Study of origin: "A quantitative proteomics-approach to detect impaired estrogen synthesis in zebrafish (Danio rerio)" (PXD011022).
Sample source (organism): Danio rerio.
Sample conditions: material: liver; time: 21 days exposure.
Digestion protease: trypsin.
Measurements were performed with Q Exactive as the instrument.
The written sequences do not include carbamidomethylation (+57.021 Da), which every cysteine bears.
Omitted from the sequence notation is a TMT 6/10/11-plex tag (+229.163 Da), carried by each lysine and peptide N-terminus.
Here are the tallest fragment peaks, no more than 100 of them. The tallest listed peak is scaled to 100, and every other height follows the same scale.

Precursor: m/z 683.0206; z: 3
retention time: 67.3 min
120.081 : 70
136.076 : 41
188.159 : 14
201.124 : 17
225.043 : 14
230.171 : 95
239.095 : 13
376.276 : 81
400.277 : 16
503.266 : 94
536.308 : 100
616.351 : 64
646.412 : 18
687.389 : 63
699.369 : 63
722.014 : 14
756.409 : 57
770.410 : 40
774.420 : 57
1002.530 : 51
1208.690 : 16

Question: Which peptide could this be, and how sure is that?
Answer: {"TGDIASLDQFAYCK": "99%"}

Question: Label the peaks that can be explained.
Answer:
- y1, 376.276
- y2, 536.308
- y3, 699.369
- y4, 770.410
- b3, 503.266
- b4, 616.351
- b5, 687.389
- b6, 774.420
- b8, 1002.530
- b6-H2O, 756.409
- internal SL, 201.124
- Imm-F, 120.081
- Imm-Y, 136.076
- tag ion, 230.171

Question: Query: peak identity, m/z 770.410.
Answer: Ion y4 is the peak at m/z 770.410: the last 4 residues (AYCK), charge 1+.

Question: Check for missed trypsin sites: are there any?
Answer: No, none.

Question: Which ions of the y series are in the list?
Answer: y1, y2, y3 and y4.